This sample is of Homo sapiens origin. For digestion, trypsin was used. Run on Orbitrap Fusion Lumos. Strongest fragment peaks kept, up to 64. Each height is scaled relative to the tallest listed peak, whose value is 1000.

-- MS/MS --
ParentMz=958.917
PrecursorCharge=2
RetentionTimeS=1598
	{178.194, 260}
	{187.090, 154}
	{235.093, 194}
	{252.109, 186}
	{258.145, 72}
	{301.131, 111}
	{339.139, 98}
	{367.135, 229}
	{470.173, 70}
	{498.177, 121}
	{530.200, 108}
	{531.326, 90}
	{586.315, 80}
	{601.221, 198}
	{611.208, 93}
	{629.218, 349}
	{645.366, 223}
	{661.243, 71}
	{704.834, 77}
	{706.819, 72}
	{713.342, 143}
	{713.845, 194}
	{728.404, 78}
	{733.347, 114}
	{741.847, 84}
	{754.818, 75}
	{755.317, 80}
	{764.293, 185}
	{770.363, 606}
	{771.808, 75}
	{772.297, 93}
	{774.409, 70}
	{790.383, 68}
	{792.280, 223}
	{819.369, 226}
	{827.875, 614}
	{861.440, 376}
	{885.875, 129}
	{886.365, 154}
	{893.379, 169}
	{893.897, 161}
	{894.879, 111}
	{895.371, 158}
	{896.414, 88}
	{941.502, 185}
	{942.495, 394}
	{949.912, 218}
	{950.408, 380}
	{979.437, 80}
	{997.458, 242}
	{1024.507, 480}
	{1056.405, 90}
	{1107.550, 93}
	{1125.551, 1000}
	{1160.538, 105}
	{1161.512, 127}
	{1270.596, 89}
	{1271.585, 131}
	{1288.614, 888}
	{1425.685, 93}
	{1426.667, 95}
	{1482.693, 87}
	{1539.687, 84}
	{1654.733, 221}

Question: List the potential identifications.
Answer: {"MMN[Deamidated]GGHYTYSENRVEK": "confident, 99%"}

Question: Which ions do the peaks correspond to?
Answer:
a2	235.09
internal-GGH	252.11
y2-H2O	258.15
internal-HY	301.13
internal-N[Deamidated]GGH	367.14
y4	531.33
a6	601.22
b6-H2O	611.21
b6	629.22
y5	645.37
y11-NH3^2	704.83
y11^2	713.34
y11^2 iso1	713.85
y12-NH3^2	733.35
y12^2	741.85
y13^2	770.36
b13^2	771.81
y6	774.41
b7	792.28
y14-NH3^2	819.37
y14^2	827.88
y7	861.44
b15^2	885.88
precursor-H2O^2	949.91
precursor-NH3^2	950.41
y8	1024.51
b9	1056.41
y9-H2O	1107.55
y9	1125.55
y10-H2O	1270.60
y10-NH3	1271.59
y10	1288.61
y11	1425.69
y12	1482.69
y14	1654.73

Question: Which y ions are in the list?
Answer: y4, y5, y6, y7, y8, y9, y10, y11, y12, y13 and y14.

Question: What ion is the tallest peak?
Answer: Ion y9 is the peak at m/z 1125.551: the last 9 residues (TYSENRVEK), charge 1+.